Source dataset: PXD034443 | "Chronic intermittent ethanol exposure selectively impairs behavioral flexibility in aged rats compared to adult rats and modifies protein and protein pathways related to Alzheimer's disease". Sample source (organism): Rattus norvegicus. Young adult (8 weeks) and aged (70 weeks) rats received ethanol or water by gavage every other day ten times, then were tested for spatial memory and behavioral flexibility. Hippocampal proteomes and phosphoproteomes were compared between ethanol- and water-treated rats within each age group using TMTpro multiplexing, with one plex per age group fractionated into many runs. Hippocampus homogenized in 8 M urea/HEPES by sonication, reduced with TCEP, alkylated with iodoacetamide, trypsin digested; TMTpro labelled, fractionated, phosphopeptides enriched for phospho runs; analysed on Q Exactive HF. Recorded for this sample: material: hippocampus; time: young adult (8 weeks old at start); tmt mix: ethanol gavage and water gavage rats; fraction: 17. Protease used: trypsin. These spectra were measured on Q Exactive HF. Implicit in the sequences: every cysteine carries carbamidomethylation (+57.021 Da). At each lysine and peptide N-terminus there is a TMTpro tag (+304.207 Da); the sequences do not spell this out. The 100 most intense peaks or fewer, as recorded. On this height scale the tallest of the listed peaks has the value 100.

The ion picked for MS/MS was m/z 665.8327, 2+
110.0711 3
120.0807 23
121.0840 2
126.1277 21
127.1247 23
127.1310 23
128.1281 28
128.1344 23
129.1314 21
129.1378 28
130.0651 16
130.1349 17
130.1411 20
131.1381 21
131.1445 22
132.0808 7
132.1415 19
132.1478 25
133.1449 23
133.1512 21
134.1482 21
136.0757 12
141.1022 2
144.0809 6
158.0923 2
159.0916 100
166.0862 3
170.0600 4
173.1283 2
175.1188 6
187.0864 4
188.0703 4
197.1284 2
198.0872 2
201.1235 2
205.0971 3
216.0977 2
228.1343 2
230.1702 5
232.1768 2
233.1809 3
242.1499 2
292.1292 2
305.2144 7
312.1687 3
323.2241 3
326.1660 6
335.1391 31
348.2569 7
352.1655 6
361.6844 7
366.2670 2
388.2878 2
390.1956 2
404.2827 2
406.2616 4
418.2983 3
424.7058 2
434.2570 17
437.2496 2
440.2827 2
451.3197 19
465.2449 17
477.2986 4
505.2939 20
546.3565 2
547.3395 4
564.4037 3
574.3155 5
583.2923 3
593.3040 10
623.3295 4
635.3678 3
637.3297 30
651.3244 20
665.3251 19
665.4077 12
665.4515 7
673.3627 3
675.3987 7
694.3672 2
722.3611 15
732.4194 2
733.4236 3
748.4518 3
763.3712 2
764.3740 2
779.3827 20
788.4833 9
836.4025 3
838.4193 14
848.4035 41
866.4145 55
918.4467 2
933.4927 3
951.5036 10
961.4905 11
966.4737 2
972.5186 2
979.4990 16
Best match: CWAGSLWF
Assignment confidence: almost certain
Mods: only the fixed ones
Chemical formula: C58[13C]7H88N12[15N]2O14S
Precursor error: +0.6 ppm
Bonds covered: 7 of 7
Protein match: Methylosome protein WDR77 (Wdr77, Q4QR85)
Protein positions: 53-60
Organism: Rattus norvegicus
Measured neutral mass: 1329.651 Da
Residues whose order the peaks leave open: none
Explained peaks:
mz,ion
159.0916,W immonium
866.4145,b5
848.4035,b5-H2O
128.1281,tag reporter
129.1378,tag reporter
132.1478,tag reporter
127.1247,tag reporter
120.0807,F immonium
127.1310,tag reporter
133.1449,tag reporter
128.1344,tag reporter
131.1445,tag reporter
126.1277,tag reporter
133.1512,tag reporter
131.1381,tag reporter
134.1482,tag reporter
129.1314,tag reporter
779.3827,b4
651.3244,b2
130.1411,tag reporter
132.1415,tag reporter
465.2449,b1
130.1349,tag reporter
979.4990,b6
722.3611,b3
838.4193,a5
961.4905,b6-H2O
951.5036,a6
305.2144,whole tag
352.1655,y2
623.3295,a2
166.0862,y1
198.0872,internal-AGS-H2O
173.1283,internal-SL-CO
201.1235,internal-SL
694.3672,a3
437.2496,a1
216.0977,internal-AGS
121.0840,F immonium 13C